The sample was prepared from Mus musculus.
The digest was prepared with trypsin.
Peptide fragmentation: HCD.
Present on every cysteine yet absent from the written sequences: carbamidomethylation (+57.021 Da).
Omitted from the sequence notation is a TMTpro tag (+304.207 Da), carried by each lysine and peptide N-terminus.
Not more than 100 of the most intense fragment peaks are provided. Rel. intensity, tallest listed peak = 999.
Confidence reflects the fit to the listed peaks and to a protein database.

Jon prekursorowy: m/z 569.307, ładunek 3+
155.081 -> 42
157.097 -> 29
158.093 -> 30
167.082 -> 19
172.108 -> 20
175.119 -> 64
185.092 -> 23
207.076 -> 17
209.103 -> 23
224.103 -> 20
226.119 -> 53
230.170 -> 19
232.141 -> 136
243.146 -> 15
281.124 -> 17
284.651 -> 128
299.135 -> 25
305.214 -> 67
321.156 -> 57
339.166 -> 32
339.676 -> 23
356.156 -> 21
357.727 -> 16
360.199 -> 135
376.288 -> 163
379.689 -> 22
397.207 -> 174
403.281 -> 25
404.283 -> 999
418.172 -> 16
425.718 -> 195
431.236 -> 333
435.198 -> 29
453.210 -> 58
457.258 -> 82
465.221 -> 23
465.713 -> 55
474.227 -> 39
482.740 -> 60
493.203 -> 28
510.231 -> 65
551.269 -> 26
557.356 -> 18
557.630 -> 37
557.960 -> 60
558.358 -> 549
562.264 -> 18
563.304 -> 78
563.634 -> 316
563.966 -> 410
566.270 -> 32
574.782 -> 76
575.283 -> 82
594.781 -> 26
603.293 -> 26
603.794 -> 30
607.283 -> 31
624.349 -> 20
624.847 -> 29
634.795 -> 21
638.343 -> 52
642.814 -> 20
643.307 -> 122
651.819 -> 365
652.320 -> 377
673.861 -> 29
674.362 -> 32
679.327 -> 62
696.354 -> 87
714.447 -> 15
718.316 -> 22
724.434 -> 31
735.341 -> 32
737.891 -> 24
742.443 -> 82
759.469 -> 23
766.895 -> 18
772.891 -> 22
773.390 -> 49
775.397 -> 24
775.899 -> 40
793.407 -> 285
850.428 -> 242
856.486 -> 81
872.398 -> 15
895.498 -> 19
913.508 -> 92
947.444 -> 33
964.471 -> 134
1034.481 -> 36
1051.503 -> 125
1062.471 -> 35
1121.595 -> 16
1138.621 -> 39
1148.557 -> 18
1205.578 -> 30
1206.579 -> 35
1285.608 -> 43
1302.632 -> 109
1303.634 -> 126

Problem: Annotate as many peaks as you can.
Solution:
PG internal	155.081
PS-CO internal	157.097
y1-NH3	158.093
PS-H2O internal	167.082
y1	175.119
PS internal	185.092
HA internal	209.103
PQ internal	226.119
y2	232.141
PSN-H2O internal	281.124
y5++	284.651
PSN internal	299.135
tag ion	305.214
PGPS internal	339.166
GPSN internal	356.156
y3	360.199
a1	376.288
y7++	397.207
b1	404.283
y8++	425.718
y4	431.236
PGPSN internal	453.210
QHAQ internal	465.221
y9-NH3++	474.227
y9++	482.740
PGPSNG internal	510.231
y5-NH3	551.269
b3	558.358
prec-H2O+++	563.304
prec-NH3+++	563.634
prec-NH3+++ M+1	563.966
y11-NH3++	566.270
y11++	574.782
y11++ M+1	575.283
y12-NH3++	594.781
y12++	603.293
y12++ M+1	603.794
b10++	638.343
y13-H2O++	642.814
y13-NH3++	643.307
y13++	651.819
y13++ M+1	652.320
b11++	673.861
b11++ M+1	674.362
y6-NH3	679.327
y6	696.354
a5	714.447
b5-H2O	724.434
b12++	737.891
b5	742.443
y7	793.407
y8	850.428
b6	856.486
b7-H2O	895.498
b7	913.508
y9-NH3	947.444
y9	964.471
y10-NH3	1034.481
y10	1051.503
b9-NH3	1121.595
b9	1138.621
y11	1148.557
y12	1205.578
y12 M+1	1206.579
y13-NH3	1285.608
y13	1302.632
y13 M+1	1303.634

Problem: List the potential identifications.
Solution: VPGPSNGPQHAQGR
Assignment confidence: 99%

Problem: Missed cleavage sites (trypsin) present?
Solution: None were missed.

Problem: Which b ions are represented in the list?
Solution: b1, b3, b5, b6, b7, b9, b10, b11 and b12.